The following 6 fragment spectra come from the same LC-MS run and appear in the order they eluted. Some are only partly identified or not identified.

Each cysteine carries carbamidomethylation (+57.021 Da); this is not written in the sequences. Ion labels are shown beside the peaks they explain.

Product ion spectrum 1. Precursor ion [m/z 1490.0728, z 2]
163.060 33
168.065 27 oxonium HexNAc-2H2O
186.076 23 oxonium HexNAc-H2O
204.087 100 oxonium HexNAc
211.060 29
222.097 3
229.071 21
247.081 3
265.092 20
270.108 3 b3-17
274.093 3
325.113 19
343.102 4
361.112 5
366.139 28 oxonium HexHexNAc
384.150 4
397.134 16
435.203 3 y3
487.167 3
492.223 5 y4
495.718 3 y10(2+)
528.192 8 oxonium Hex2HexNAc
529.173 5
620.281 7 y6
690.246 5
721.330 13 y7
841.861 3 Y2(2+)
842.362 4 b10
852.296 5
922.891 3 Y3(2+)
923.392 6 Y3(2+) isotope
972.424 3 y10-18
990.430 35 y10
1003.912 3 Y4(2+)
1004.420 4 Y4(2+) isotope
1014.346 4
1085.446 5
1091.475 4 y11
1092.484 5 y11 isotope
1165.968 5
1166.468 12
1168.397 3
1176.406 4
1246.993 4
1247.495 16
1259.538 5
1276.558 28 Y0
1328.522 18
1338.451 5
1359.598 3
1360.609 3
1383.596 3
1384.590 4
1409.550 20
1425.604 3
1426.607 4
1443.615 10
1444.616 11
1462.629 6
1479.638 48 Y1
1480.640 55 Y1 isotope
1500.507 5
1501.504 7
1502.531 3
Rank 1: NATPGDTGAGCQK plus an N-glycan near 1703 Da; its composition is open
How sure: 90%

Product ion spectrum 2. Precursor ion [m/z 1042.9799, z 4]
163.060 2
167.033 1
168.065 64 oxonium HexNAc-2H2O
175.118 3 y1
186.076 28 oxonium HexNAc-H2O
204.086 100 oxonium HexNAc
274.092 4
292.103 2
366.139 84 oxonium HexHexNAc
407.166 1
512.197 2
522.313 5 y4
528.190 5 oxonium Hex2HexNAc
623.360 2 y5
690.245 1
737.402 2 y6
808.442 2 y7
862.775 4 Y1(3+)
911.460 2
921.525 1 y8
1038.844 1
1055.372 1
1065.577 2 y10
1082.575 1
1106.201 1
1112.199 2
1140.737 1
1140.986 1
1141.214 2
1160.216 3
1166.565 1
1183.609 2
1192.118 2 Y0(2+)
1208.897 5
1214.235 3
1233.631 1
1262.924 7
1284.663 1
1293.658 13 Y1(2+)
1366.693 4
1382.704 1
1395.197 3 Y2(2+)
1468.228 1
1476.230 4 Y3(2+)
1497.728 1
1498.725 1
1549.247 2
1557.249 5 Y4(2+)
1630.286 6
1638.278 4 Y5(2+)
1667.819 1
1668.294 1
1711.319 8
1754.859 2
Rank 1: LGLSFNSISAVDNGSLANTPHLR with an N-glycan of about 1785 Da, composition not settled, taking the precursor as the M+1 isotope peak
How sure: 90%

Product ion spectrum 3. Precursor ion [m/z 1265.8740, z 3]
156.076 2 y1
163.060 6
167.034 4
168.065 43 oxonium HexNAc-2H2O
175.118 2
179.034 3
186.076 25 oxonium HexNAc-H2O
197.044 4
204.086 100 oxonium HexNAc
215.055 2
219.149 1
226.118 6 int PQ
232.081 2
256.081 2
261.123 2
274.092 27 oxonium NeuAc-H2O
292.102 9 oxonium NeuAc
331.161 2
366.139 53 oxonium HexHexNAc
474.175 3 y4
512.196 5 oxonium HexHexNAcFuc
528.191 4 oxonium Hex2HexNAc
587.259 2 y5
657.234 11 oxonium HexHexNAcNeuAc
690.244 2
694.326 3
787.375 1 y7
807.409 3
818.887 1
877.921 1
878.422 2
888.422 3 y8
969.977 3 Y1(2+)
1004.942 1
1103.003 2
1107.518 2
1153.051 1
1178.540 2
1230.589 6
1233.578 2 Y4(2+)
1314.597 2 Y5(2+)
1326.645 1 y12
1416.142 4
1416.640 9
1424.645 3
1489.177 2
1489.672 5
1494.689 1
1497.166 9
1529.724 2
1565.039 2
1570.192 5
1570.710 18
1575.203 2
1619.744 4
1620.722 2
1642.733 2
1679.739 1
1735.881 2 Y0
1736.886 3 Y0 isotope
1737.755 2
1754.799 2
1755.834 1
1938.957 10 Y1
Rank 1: ALPQPQN(+2059.73)VTSLLGCTH
How sure: 90%
Formula: C153H251N27O81S; Order taken from the database: A1-Q4, P5-V8, S10-L11, G13-T15

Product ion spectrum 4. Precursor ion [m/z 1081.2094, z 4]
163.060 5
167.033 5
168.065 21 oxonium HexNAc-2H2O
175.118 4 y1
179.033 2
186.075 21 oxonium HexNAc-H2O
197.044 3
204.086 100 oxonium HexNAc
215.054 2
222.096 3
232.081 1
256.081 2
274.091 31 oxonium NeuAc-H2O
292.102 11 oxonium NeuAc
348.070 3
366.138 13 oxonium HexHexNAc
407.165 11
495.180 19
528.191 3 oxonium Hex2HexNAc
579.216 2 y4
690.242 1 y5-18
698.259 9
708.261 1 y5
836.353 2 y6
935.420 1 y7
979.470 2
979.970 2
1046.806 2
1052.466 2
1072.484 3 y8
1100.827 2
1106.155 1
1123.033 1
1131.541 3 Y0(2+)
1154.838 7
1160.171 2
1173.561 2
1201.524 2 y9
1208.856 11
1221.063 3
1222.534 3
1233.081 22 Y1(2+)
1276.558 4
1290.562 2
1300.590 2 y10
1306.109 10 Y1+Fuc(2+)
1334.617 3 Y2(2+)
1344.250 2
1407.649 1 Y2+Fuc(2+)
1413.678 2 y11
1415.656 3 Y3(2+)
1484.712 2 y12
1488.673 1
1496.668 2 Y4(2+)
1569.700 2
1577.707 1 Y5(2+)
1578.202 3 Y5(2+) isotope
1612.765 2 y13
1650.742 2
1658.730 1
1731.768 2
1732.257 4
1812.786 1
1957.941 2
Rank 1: TN(+2059.73)STFVQALVEHVKEECDR
How sure: 90%
Formula: C174H281N33O91S; Order taken from the database: T1-V6, E16-D18

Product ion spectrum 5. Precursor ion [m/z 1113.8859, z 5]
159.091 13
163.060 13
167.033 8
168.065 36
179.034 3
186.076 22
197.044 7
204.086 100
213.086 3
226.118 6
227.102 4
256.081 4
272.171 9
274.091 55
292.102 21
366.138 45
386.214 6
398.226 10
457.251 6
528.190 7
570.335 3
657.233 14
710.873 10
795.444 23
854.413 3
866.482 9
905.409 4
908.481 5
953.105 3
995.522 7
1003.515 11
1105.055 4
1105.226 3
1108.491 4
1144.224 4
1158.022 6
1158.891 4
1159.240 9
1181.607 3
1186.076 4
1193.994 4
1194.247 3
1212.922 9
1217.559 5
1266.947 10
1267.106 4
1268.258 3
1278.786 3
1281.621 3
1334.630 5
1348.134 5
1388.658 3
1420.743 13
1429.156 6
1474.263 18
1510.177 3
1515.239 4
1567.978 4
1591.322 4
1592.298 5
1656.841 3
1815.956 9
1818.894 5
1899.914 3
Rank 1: unassigned

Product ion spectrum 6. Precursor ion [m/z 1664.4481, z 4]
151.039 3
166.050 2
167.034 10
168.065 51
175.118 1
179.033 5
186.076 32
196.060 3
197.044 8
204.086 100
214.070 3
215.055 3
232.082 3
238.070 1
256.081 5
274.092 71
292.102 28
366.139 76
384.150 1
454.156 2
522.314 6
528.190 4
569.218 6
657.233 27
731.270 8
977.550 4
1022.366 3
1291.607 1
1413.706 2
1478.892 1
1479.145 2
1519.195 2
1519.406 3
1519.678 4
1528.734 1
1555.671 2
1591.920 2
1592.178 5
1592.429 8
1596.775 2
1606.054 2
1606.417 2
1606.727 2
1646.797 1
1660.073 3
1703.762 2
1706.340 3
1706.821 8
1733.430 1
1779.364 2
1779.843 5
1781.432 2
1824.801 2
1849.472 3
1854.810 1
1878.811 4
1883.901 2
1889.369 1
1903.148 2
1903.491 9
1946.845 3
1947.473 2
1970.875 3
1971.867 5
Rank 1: unidentified

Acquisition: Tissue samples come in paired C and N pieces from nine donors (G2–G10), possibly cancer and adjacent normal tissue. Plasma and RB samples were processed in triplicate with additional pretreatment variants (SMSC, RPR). Proteins digested either in solution (ISD) or by protein aggregation capture (PAC); optional plasma pretreatments coded SMSC and RPR; LC-MS/MS proteomics. Peptides were produced with trypsin as the protease. Tandem mass spectra were obtained by HCD.